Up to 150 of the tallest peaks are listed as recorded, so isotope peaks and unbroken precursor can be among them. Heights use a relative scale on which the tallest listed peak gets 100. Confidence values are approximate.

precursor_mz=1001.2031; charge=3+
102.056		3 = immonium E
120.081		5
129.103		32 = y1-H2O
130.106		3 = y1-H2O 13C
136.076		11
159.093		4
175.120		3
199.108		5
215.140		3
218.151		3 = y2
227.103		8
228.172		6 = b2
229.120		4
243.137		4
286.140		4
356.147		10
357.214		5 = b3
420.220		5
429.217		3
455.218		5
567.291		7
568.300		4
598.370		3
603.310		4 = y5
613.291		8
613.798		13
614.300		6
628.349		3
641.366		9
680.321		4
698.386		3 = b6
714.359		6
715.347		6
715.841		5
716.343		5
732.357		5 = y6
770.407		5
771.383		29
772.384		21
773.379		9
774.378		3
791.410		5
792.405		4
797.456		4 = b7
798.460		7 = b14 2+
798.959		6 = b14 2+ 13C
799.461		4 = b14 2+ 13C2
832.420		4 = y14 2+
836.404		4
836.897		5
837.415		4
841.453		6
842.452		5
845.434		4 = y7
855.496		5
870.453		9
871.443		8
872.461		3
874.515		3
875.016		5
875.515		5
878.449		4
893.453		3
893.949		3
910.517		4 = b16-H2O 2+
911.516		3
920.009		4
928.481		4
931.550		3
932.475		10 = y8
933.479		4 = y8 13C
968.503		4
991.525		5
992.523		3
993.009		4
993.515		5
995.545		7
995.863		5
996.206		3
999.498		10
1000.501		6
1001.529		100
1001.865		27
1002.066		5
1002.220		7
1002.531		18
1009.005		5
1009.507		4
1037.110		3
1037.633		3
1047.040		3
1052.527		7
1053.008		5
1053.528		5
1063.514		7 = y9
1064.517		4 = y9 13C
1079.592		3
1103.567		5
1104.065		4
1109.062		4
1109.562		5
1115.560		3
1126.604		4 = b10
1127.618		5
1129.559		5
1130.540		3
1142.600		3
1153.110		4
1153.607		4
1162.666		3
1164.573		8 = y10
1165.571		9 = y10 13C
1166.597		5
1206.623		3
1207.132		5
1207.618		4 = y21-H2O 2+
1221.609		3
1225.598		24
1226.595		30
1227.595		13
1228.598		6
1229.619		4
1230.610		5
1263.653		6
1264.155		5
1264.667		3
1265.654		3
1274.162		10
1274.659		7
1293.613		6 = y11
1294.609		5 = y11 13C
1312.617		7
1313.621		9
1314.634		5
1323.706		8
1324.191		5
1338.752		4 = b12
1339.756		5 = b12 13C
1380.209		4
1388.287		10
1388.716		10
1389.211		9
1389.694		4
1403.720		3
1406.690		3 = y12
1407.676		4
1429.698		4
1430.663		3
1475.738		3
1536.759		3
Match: VKEVNQVISEVLKEIETMSLEEQQAK, 99%
PTMs: none
Mass error: +6.2 ppm
Explained intensity: 17%
Protein: Glutamate--tRNA ligase (gltX, Q6LYI0)
Neutral mass: 3000.587 Da
Order not shown by the fragments: V1-K2, V4-Q6, I8-E10, V11-L12, K13-E14, E22-Q24, A25-K26

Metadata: The study covers Nitratidesulfovibrio vulgaris str. Hildenborough and Methanococcus maripaludis S2. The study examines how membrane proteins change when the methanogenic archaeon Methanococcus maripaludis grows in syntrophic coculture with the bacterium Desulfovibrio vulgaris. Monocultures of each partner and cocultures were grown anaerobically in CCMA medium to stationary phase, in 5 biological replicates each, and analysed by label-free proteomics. Recorded for this sample: treatment: monoculture; material: whole cells; medium: CCMA medium, anaerobic, 37 °C; time: stationary phase. The protease used was trypsin. Mass spectrometer Orbitrap Exploris 480, fragmentation HCD.